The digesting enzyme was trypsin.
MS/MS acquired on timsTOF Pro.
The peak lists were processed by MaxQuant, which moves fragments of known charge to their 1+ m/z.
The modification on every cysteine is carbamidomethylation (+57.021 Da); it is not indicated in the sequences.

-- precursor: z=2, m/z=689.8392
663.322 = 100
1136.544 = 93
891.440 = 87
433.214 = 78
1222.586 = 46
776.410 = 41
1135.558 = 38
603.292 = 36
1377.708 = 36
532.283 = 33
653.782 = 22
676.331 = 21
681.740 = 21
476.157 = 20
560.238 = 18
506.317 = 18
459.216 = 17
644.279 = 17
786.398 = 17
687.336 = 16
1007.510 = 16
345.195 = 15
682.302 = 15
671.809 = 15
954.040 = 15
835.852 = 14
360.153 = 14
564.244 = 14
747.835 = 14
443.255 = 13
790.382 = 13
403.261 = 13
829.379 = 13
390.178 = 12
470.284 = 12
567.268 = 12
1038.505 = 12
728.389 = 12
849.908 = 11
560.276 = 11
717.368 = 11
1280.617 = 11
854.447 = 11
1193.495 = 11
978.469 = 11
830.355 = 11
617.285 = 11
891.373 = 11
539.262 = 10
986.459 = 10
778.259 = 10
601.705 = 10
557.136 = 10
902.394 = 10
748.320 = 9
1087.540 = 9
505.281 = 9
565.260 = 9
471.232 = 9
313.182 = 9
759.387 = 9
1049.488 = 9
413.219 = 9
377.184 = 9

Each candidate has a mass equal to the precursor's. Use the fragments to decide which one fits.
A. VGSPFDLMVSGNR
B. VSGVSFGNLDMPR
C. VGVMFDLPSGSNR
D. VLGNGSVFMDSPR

A, sequence VGSPFDLMVSGNR.

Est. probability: 99%
Peak assignments:
y4	433.214
y5	532.283
y6	663.322
y7	776.410
y8	891.440
y9	1038.505
y10	1135.558
y11	1222.586
y7-NH3	759.387
y11-NH3^2	603.292
internal-PFD	360.153